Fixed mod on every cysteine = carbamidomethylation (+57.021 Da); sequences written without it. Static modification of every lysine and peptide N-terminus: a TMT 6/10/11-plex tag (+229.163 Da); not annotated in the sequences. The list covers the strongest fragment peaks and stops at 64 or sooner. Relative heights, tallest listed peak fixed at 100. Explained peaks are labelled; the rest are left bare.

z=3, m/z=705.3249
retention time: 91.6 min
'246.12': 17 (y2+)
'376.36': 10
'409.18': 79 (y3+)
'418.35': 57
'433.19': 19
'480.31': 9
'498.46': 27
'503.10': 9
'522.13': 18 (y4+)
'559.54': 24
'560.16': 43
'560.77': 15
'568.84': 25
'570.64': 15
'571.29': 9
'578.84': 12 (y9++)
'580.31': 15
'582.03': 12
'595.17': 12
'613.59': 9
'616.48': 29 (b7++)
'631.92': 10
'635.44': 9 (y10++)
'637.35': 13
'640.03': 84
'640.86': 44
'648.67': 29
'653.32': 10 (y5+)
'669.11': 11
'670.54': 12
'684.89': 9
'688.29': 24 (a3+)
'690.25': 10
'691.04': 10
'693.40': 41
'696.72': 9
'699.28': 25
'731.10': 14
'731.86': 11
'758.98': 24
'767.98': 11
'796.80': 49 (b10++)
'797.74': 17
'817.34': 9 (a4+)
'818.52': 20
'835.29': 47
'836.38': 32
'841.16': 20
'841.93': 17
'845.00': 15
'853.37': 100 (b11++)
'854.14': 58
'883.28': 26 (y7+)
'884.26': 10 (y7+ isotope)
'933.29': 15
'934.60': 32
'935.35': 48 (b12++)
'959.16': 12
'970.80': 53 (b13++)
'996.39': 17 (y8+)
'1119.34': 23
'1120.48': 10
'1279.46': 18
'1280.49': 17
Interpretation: YYCELCLDDMLYAR, high
Intensity explained: 33%; Backbone bonds with an ion: 9 of 13; Source protein: Ras/Rap GTPase-activating protein SynGAP (Syngap1, F6SEU4)

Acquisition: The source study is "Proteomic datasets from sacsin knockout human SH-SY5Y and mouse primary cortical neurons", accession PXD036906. The sample derives from Mus musculus. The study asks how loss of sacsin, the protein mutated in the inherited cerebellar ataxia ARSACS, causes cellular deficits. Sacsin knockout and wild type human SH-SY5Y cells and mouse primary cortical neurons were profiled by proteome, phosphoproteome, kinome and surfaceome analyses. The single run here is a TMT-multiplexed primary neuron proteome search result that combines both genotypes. Digestion protease: trypsin. Fragmentation: CID. MS2 resolution: low (0.5 m/z tolerance).